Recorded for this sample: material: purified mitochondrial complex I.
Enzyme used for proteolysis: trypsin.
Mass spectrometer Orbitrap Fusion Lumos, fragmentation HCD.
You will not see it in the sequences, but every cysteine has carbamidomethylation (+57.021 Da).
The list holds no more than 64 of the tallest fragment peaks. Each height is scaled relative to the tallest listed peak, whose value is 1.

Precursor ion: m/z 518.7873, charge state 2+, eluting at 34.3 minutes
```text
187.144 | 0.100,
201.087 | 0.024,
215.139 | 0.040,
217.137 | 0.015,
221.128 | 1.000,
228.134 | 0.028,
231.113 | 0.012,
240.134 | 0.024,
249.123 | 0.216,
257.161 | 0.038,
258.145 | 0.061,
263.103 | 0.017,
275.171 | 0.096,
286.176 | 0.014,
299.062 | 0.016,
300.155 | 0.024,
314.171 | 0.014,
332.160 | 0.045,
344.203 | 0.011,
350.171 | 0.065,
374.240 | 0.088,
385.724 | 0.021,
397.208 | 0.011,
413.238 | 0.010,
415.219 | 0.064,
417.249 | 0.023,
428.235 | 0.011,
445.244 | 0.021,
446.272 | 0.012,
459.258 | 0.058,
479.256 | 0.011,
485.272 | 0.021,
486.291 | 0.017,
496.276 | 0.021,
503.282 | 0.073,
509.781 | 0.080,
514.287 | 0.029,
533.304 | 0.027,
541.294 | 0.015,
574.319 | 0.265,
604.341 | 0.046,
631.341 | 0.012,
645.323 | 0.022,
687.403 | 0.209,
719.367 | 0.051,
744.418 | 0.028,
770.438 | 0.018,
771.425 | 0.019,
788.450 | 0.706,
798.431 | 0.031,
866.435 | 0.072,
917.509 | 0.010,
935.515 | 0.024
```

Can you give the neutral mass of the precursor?
Mass (neutral) 1035.560 Da, computed as (m/z − 1.00728) × 2.

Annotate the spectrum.
275.171: y2 +QK; 374.240: y3 +V; 503.282: y4 +E; 574.319: y5 +A; 687.403: y6 +L; 344.203: y6^2; 788.450: y7 +T; 935.515: y8 +F; 249.123: b2 +TF; 350.171: b3 +T; 257.161: y2-H2O; 258.145: y2-NH3; 485.272: y4-H2O; 770.438: y7-H2O; 771.425: y7-NH3; 385.724: y7-H2O^2; 917.509: y8-H2O; 459.258: y8-H2O^2; 231.113: b2-H2O; 332.160: b3-H2O; 445.244: b4-H2O; 645.323: b6-H2O; 221.128: a2; 509.781: parent-H2O^2; 187.144: internal TL-CO; 201.087: internal AE; 215.139: internal TL; 228.134: internal VQ; 286.176: internal TLA; 300.155: internal AEV; 314.171: internal LAE; 413.238: internal LAEV; 415.219: internal TLAE

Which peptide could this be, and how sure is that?
TFTLAEVQK (confidence 99%)
Looks chimeric with: AVFDASLASR, charge 2, m/z 518.77; its peaks: 446.272: y4; 533.304: y5; 604.341: y6; 719.367: y7; 866.435: y8